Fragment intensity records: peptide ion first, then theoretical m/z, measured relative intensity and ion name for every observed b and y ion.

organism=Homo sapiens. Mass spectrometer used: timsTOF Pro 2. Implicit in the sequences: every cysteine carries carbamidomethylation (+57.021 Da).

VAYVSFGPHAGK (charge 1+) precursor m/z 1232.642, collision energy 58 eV
(334.176 28) (b3); (412.230 14) (y4); (509.283 33) (y5); (520.277 11) (b5); (566.305 87) (y6); (713.373 15) (y7); (724.366 24) (b7); (800.405 100) (y8); (958.478 11) (b9); (1029.515 57) (b10)
(1062.537 46) (y10); (1086.537 55) (b11); (1133.574 24) (y11)

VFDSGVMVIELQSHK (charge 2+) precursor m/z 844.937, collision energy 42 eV
(247.144 29) (b2); (284.172 78) (y2); (362.171 49) (b3); (371.204 46) (y3); (449.203 22) (b4); (499.262 100) (y4); (506.225 71) (b5); (605.293 51) (b6); (612.346 69) (y5); (736.333 48) (b7)
(741.389 13) (y6); (835.402 30) (b8); (854.473 53) (y7); (953.541 26) (y8); (1084.582 13) (y9); (1183.650 12) (y10); (1240.672 11) (y11)

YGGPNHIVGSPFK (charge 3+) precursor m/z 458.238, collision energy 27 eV
(221.092 51) (b2); (278.114 26) (b3); (294.181 66) (y2); (374.224 19) (y7++); (391.234 100) (y3); (442.753 61) (y8++); (478.266 10) (y4); (489.209 55) (b5); (535.287 61) (y5); (548.301 39) (y10++)
(576.812 49) (y11++); (605.322 71) (y12++); (626.268 39) (b6); (634.356 71) (y6); (739.352 31) (b7); (747.440 25) (y7); (884.499 30) (y8)

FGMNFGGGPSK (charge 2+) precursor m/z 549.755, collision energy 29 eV
(234.145 49) (y2); (331.198 43) (y3); (388.219 43) (y4); (445.241 59) (y5); (450.181 55) (b4); (502.262 100) (y6); (597.249 38) (b5); (649.330 61) (y7); (763.373 48) (y8); (894.414 11) (y9)
(951.435 47) (y10)

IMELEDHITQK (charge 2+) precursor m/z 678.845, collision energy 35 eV
(245.132 78) (b2); (275.171 93) (y2); (374.174 100) (b3); (489.303 81) (y4); (616.301 47) (b5); (626.362 19) (y5); (741.389 55) (y6); (870.432 19) (y7); (981.471 64) (b8); (983.516 98) (y8)
(1112.558 43) (y9)

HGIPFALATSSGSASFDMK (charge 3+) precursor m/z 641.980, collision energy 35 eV
(278.153 13) (y2); (308.172 28) (b3); (312.169 14) (b6++); (368.711 52) (b7++); (393.179 26) (y7++); (393.180 31) (y3); (404.229 30) (b8++); (405.224 4) (b4); (540.249 18) (y4); (552.293 12) (b5)
(559.245 8) (y11++); (623.330 100) (b6); (627.281 24) (y5); (698.318 14) (y6); (736.414 30) (b7); (785.350 8) (y7); (807.451 8) (b8); (842.371 27) (y8); (929.403 27) (y9); (1016.435 20) (y10)
(1117.483 13) (y11); (1139.584 11) (b12)

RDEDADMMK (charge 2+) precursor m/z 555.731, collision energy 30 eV
(272.135 27) (b2); (278.153 28) (y2); (401.178 39) (b3); (409.194 16) (y3); (516.205 63) (b4); (524.221 26) (y4); (587.242 21) (b5); (595.258 29) (y5); (702.269 100) (b6); (833.309 20) (b7)
(954.354 7) (y8); (964.350 22) (b8)

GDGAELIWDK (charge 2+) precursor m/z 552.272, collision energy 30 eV
(230.077 15) (b3); (262.140 26) (y2); (301.114 14) (b4); (430.157 13) (b5); (448.219 100) (y3); (543.241 10) (b6); (561.303 54) (y4); (656.325 4) (b7); (674.387 53) (y5); (803.430 60) (y6)
(842.404 2) (b8); (874.467 13) (y7); (931.488 23) (y8); (1046.515 2) (y9)

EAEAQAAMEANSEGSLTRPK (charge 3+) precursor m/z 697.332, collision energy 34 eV
(244.166 15) (y2); (330.130 27) (b3); (400.267 27) (y3); (401.167 46) (b4); (487.767 45) (y9++); (501.314 24) (y4); (529.225 16) (b5); (544.788 38) (y10++); (580.307 39) (y11++); (600.262 14) (b6)
(614.398 8) (y5); (644.828 38) (y12++); (671.299 30) (b7); (701.430 33) (y6); (710.348 45) (y13++); (745.867 77) (y14++); (758.452 45) (y7); (781.386 100) (y15++); (802.340 15) (b8); (845.415 36) (y16++)
(880.933 13) (y17++); (887.495 17) (y8); (931.383 6) (b9); (945.455 43) (y18++); (974.527 33) (y9); (980.973 23) (y19++); (1088.569 27) (y10); (1159.607 6) (y11); (1203.495 16) (b12); (1288.649 8) (y12)

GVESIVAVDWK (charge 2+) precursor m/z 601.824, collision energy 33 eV
(286.140 89) (b3); (333.192 53) (y2); (448.219 58) (y3); (547.287 100) (y4); (618.325 19) (y5); (717.393 72) (y6); (830.477 18) (y7); (1046.552 89) (y9)

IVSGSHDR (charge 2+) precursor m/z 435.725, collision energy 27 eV
(290.146 37) (y2); (427.205 31) (y3); (514.237 39) (y4); (571.258 40) (y5); (658.290 100) (y6); (757.359 10) (y7)

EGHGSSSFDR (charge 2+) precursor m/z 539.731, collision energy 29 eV
(290.146 65) (y2); (324.130 52) (b3); (381.152 24) (b4); (437.214 52) (y3); (524.246 23) (y4); (611.278 51) (y5); (698.310 50) (y6); (755.332 100) (y7); (892.391 10) (y8)

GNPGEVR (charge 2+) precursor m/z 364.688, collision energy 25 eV
(274.187 100) (y2); (326.146 59) (b4); (403.230 70) (y3); (455.188 72) (b5); (460.251 49) (y4); (554.257 25) (b6)

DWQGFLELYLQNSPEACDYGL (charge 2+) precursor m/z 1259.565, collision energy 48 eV
(352.187 89) (y3); (430.172 20) (b3); (467.214 54) (y4); (487.194 54) (b4); (627.244 100) (y5); (634.262 43) (b5); (698.281 24) (y6); (747.346 39) (b6); (876.389 43) (b7); (924.377 48) (y8)
(989.473 80) (b8); (1011.409 20) (y9); (1125.452 80) (y10); (1152.536 44) (b9); (1265.620 20) (b10); (1366.594 43) (y12)